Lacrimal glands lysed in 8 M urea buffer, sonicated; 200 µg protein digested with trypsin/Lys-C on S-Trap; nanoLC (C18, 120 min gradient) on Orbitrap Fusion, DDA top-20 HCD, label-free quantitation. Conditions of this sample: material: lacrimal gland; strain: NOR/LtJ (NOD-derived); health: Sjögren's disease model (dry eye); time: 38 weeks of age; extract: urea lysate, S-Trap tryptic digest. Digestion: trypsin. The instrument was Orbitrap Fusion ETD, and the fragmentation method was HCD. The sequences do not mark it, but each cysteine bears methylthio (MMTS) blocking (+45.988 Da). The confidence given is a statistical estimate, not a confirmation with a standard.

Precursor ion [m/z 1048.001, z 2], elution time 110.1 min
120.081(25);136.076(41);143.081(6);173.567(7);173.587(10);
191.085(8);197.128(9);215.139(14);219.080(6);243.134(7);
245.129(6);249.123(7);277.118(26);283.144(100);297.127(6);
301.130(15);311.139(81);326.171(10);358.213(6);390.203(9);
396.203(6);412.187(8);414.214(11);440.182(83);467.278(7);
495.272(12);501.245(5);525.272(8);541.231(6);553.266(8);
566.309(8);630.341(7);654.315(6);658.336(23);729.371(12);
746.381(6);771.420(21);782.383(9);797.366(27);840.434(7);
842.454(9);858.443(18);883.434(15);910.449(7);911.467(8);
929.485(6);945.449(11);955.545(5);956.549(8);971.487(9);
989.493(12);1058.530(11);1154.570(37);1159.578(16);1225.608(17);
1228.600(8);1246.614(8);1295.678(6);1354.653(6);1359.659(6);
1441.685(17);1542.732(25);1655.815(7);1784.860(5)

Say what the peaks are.
120.081 = F immonium, 136.076 = Y immonium, 191.085 = int SM-CO, 197.128 = int IT-H2O, 215.139 = int IT, 219.080 = int SM, 243.134 = int EI, 245.129 = int PF, 249.123 = int FE-CO, 277.118 = int FE, 283.144 = a2, 297.127 = y2, 301.130 = int HY, 311.139 = b2, 358.213 = int PFL, 390.203 = int FEI, 412.187 = a3, 414.214 = int LHY, 440.182 = b3, 495.272 = int PFLH, 501.245 = int HYLS, 525.272 = a4, 553.266 = b4, 654.315 = b5, 658.336 = int PFLHY, 771.420 = int PFLHYL, 797.366 = y6, 910.449 = y7, 1154.570 = y9, 1225.608 = y10, 1354.653 = y11, 1441.685 = y12, 1542.732 = y13, 1655.815 = y14, 1784.860 = y15

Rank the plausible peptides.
{"YFEITSEAPFLHYLSMF": "near certain, 99%"}